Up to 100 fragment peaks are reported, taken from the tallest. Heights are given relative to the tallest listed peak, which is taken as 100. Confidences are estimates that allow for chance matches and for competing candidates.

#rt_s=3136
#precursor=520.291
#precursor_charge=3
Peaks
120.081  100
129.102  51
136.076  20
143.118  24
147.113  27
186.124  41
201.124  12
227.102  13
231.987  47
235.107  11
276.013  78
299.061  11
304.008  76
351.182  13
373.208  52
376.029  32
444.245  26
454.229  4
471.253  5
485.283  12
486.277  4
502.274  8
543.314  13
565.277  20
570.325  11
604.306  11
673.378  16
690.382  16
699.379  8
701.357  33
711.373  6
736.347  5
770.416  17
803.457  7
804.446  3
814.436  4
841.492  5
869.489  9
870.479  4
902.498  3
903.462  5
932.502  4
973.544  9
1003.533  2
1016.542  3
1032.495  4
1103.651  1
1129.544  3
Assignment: NVSRLEAVFVAPEK [99%]
PTMs: none
Chemical formula: C70H115N19O21
Protein: Uveal autoantigen with coiled-coil domains and ankyrin repeats (Uaca, Q8CGB3)
Taxon: Mus musculus
Precursor neutral mass: 1557.851 Da
Order taken from the database: N1-V2, S3-E6, P12-E13
Ion assignments: 147.11 -> y1, 373.21 -> y3, 444.25 -> y4, 543.31 -> y5, 690.38 -> y6, 673.38 -> y12++, 699.38 -> b6, 770.42 -> b7, 869.49 -> b8, 129.10 -> y1-H2O, 186.12 -> a2, 841.49 -> a8, 120.08 -> immonium F

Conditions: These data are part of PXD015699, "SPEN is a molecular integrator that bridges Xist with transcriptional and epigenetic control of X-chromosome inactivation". Source species: Mus musculus. Sample details: material: nuclear extract; extract: GFP-trap immunoprecipitate. The proteins were cleaved with trypsin. The measurements used Q Exactive HF-X as the mass spectrometer and HCD for fragmentation.